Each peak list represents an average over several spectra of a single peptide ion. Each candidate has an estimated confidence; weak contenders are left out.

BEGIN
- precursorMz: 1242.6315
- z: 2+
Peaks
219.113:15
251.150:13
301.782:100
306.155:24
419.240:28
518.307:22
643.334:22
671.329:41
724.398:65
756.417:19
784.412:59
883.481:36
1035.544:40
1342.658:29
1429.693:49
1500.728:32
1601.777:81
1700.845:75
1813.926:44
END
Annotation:
| m/z | ion |
|---|---|
| 219.113 | b2+ |
| 251.150 | HL internal |
| 306.155 | PAH internal |
| 419.240 | PAHL internal |
| 518.307 | PAHLV internal |
| 643.334 | a6+ |
| 671.329 | b6+ |
| 724.398 | y6+ |
| 756.417 | a7+ |
| 784.412 | b7+ |
| 883.481 | b8+ |
| 1035.544 | y9+ |
| 1342.658 | y12+ |
| 1429.693 | y13+ |
| 1500.728 | y14+ |
| 1601.777 | y15+ |
| 1700.845 | y16+ |
| 1813.926 | y17+ |
Interpretation: FAFPAHLVTASGSYPVDFTTLSR
Estimated probability: 0.90
PTMs: none; Share of listed intensity explained: 87%; Residues the ladder does not order: F1-A2, F3-H6, G12-Y14, P15-D17, F18-R23

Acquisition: organism=Escherichia coli. The fragmentation method was HCD.